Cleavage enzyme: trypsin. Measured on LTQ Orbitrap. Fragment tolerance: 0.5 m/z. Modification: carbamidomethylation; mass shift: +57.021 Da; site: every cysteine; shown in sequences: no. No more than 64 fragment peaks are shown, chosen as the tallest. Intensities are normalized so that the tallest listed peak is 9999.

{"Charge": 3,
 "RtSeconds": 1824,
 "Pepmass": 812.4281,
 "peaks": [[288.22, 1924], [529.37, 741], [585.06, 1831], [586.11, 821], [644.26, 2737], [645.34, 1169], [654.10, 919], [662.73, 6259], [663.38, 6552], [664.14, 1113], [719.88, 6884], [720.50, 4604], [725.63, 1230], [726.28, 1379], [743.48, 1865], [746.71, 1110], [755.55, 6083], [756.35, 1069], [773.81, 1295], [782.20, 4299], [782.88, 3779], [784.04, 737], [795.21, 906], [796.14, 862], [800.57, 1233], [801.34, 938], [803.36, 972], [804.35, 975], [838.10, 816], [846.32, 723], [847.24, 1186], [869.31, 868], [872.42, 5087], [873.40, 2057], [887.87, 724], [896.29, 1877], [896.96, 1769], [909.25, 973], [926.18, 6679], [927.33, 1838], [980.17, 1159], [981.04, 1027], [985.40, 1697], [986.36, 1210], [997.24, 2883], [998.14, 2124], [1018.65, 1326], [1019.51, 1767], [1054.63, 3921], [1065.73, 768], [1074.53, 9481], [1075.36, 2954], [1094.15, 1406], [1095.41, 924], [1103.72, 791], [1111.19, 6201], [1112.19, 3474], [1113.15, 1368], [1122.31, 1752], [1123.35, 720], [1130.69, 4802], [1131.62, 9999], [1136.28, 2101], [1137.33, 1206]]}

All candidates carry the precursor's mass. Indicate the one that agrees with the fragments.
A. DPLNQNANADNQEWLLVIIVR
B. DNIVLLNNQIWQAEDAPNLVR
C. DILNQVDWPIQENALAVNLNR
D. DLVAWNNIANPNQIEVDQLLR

Answer: D (DLVAWNNIANPNQIEVDQLLR).

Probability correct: 0.99
Peak labels: 288.22: y2; 529.37: y4; 585.06: b5; 586.11: b5 isotope; 644.26: y5; 645.34: y5 isotope; 662.73: y11++; 719.88: y12++; 726.28: y6-NH3 or b13++; 743.48: y6; 755.55: y13++; 782.20: b14++; 795.21: b7-H2O; 847.24: b15++; 869.31: y15++; 872.42: y7; 873.40: y7 isotope; 896.29: b16++; 909.25: b8-NH3; 926.18: y16++ or b8; 985.40: y8; 986.36: y8 isotope; 997.24: b9; 998.14: b9 isotope; 1054.63: y18++; 1065.73: b19-H2O++; 1074.53: b19++; 1130.69: b20++